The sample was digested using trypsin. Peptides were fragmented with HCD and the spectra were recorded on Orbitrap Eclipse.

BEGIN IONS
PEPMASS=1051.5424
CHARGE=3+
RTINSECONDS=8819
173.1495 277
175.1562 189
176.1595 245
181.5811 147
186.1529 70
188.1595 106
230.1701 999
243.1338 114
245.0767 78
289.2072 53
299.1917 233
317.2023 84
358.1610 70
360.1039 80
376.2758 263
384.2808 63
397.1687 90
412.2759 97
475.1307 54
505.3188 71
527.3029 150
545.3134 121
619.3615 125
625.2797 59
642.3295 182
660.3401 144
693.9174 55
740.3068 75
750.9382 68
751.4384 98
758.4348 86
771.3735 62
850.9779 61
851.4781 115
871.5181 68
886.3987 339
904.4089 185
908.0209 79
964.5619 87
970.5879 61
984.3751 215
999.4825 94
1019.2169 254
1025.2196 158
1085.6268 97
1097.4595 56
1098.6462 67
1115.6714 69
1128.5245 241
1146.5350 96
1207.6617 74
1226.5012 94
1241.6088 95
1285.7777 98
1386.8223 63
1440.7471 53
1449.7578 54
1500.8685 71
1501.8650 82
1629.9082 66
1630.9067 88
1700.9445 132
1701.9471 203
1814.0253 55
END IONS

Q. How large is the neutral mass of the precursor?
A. 3151.605 Da, which is the difference m/z − 1.00728 multiplied by 3.

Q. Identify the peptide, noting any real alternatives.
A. [+229.1629]-S[+79.9663]LDDEDLELIAENTGIQVIRNEK[+229.1629] (almost certain, 99%)

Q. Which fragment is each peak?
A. whole tag 230.1701 | b6-H3PO4 886.3987 | y1 376.2758 | b8-H3PO4 1128.5245 | b6 984.3751 | y13 M+1 1701.9471 | b4-H3PO4 642.3295 | b3-H3PO4 527.3029 | y13 1700.9445 | y3 619.3615 | y13^2 M+1 851.4781 | int(LE) 243.1338 | y11^2 M+1 751.4384 | y9 1285.7777 | b2-H3PO4 412.2759 | b9-H3PO4 1241.6088 | b8 1226.5012 | b7-H3PO4 999.4825 | b1 397.1687 | y12 M+1 1630.9067 | y4-NH3 758.4348 | y11 M+1 1501.8650 | int(DDE) 360.1039 | int(DE) 245.0767 | b4 740.3068 | y2 505.3188 | y11 1500.8685 | int(EDL) 358.1610 | y7 1115.6714 | y11^2 750.9382 | y5-NH3 871.5181 | y7-NH3 1098.6462 | y12 1629.9082 | y10 1386.8223 | b5-H3PO4 771.3735 | y13^2 850.9779 | y6-NH3 970.5879 | b3 625.2797 | b7 1097.4595 | y10^2 693.9174 | y14 1814.0253 | int(DDED) 475.1307

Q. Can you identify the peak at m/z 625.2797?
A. At m/z 625.2797: b3, corresponding to the first 3 residues (SLD), charge 1+.

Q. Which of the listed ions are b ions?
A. b1, b3, b4, b6, b7 and b8.

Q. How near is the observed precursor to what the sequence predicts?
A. Calculated m/z: 1051.5425; error: -0.1 ppm.